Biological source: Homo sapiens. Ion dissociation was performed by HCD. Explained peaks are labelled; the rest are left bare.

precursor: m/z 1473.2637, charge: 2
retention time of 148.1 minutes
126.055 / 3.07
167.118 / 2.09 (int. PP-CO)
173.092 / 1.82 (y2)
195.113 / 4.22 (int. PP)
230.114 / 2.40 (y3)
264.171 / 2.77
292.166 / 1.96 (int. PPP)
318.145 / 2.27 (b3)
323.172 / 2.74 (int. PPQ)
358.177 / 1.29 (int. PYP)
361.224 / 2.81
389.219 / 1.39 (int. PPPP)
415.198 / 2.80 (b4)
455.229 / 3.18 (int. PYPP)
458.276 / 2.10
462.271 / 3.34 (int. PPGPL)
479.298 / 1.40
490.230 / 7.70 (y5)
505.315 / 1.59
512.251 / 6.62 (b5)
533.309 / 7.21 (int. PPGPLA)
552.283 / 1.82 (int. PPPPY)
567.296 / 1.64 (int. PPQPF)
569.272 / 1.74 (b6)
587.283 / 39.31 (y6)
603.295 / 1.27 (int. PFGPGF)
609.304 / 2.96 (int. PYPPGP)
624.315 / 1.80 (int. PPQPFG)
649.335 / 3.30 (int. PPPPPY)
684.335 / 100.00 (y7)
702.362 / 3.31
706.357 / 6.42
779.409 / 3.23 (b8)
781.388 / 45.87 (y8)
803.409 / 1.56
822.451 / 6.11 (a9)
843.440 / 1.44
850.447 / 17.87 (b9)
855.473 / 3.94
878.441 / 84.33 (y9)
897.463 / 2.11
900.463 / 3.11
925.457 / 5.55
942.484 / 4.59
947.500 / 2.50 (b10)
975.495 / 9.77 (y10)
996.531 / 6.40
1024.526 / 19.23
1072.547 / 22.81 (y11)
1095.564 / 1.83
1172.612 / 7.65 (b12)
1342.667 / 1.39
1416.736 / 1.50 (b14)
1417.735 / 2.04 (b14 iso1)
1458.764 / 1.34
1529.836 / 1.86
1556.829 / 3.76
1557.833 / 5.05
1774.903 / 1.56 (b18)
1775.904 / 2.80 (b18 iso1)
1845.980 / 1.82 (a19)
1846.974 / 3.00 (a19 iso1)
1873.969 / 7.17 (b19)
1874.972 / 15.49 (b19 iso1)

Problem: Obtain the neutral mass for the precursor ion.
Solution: 2944.513 Da. Working: subtract the proton mass 1.00728 from the m/z, then multiply by 2.

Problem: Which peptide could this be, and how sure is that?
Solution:
1. GPYPPGPLAPPQPFGPGFVPPPPPPPYGPG	very strong, 98%

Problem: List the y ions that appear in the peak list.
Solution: y2, y3, y5, y6, y7, y8, y9, y10 and y11.

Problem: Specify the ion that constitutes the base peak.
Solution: The m/z 684.335 peak is y7, meaning the last 7 residues (PPPYGPG), charge 1+.